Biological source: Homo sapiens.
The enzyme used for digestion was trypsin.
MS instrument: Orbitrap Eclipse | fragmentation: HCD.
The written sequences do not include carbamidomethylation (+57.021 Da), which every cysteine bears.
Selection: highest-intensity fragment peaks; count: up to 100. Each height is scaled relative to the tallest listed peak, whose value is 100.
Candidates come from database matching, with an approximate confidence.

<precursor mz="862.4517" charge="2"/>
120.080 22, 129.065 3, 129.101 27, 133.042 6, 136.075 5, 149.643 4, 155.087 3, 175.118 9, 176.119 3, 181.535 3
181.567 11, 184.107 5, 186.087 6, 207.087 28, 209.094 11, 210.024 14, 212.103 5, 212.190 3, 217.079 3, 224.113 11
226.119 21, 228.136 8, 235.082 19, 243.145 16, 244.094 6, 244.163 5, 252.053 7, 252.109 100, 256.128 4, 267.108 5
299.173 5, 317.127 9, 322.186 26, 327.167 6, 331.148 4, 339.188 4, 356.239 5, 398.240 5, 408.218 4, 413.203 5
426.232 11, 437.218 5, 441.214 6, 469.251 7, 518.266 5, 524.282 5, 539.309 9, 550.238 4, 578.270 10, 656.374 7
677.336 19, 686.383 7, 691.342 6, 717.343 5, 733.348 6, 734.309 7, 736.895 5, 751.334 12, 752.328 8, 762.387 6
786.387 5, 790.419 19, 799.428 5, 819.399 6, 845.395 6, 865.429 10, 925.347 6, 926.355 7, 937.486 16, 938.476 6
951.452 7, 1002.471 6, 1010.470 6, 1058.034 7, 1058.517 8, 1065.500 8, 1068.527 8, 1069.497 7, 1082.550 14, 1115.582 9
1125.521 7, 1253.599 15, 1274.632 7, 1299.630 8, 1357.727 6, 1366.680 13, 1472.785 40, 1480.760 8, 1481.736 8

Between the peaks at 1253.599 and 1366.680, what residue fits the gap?
The step is 113.081; leucine or isoleucine (L/I) has residue mass 113.084 and matches it.

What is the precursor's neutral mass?
1722.889 Da, where the mass equals 2 times (m/z − 1.00728).

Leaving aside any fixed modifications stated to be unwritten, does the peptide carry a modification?
Nope.

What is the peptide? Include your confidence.
HNPTGAVLFMGQINKP (prob. 99%)

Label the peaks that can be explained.
y_2 = 244.163 | y_6 = 656.374 | y_9²⁺ = 524.282 | y_14 = 1472.785 | y_14²⁺ = 736.895 | b_2 = 252.109 | b_6 = 578.270 | b_7 = 677.336 | b_8 = 790.419 | b_9 = 937.486 | b_9²⁺ = 469.251 | b_10 = 1068.527 | b_12 = 1253.599 | b_13 = 1366.680 | b_14 = 1480.760 | y_13-H2O = 1357.727 | b_2-NH3 = 235.082 | b_3-H2O = 331.148 | a_2 = 224.113 | internal GAV = 228.136 | internal PTG = 256.128 | internal GQI = 299.173 | internal MGQ = 317.127 | internal PTGA = 327.167 | internal PTGAV = 426.232 | imm F = 120.080

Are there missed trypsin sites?
It has none.

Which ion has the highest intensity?
The peak at m/z 252.109 belongs to b_2, i.e. the first 2 residues (HN), charge 1+.